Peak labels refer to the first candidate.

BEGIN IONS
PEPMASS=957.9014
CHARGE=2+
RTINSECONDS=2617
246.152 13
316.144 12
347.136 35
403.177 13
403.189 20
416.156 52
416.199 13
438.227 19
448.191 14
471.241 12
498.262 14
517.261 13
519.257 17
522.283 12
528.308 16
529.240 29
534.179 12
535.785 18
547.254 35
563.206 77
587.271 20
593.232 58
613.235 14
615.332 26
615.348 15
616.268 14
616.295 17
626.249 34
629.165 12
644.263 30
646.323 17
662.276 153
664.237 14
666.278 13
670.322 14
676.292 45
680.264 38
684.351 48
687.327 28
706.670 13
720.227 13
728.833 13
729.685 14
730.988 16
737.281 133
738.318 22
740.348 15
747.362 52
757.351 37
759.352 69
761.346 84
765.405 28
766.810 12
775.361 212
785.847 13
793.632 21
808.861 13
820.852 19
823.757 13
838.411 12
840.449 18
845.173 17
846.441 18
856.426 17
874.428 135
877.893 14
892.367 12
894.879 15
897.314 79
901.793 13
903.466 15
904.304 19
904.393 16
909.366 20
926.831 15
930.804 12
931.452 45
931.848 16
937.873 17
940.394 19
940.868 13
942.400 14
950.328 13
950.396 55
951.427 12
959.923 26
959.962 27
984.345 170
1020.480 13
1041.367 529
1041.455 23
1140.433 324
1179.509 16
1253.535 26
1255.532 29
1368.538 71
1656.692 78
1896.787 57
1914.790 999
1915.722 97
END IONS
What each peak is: y4 593.232 | y5 680.264 | y6 737.281 | y7 897.314 | y8 984.345 | y9 1041.367 | y10 1140.433 | y12 1368.538 | b3 347.136 | b5 547.254 | b6 662.276 | b7 775.361 | b8 874.428 | b9 931.452 | b4-H2O 416.156 | b5-H2O 529.240 | b6-H2O 644.263 | b7-H2O 757.351 | b8-H2O 856.426 | a5 519.257 | a7 747.362 | p 1914.790 | int. SSLD 403.177
First choice: VC[Carbamidomethyl]SSLDIVGSC[Carbamidomethyl]GSC[Carbamidomethyl]EER
Reliability: 99%
Competing matches: -
Chemical formula: C73H123N23O31S3
Calculated mass: 1913.7917 Da
Precursor mass error: -1.8 ppm
Backbone bonds with an ion: 10 of 16
Residues whose order the peaks leave open: V1-S3, S4-L5, C14-R17

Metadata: For digestion, trypsin was used. Instrument for these spectra: timsTOF Pro.